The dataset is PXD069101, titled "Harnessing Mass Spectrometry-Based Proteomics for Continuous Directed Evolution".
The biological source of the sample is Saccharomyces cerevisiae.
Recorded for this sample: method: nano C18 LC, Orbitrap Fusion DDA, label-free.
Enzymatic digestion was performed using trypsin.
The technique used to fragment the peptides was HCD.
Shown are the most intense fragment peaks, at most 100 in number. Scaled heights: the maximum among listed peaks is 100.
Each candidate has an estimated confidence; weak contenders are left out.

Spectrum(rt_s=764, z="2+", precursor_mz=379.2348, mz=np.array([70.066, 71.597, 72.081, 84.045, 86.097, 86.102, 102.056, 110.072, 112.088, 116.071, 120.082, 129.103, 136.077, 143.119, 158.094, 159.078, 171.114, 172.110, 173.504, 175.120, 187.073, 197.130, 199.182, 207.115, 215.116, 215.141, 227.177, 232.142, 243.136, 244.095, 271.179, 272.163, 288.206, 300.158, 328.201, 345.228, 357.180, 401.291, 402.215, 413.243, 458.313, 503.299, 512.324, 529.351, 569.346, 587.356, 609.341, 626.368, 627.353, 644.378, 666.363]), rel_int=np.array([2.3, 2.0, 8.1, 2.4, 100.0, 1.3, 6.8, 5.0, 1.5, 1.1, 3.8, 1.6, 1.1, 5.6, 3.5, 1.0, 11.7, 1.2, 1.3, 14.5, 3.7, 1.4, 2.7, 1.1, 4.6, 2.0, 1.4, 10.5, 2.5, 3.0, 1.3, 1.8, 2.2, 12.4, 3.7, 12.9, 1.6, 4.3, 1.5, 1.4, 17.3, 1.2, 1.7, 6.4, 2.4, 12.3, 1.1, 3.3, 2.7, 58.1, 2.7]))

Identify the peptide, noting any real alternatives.
LGELIGR (confidence 99%)

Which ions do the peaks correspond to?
[(84.045, "E-H2O immonium"), (86.097, "L/I immonium"), (102.056, "E immonium"), (112.088, "R-NH3 immonium"), (143.119, "a2"), (158.094, "y1-NH3"), (159.078, "int. GE-CO"), (171.114, "b2"), (175.120, "y1"), (187.073, "int. GE"), (199.182, "int. LI-CO"), (215.116, "y2-NH3"), (215.141, "int. EL-CO"), (227.177, "int. LI"), (232.142, "y2"), (243.136, "int. EL"), (272.163, "a3"), (300.158, "b3"), (328.201, "y3-NH3"), (345.228, "y3"), (413.243, "b4"), (458.313, "y4"), (569.346, "y5-H2O"), (587.356, "y5"), (626.368, "y6-H2O"), (627.353, "y6-NH3"), (644.378, "y6")]

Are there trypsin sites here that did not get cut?
The peptide contains none.

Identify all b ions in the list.
b2, b3 and b4.

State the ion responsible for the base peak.
That peak, m/z 86.097, is L/I immonium: the immonium ion of leucine or isoleucine.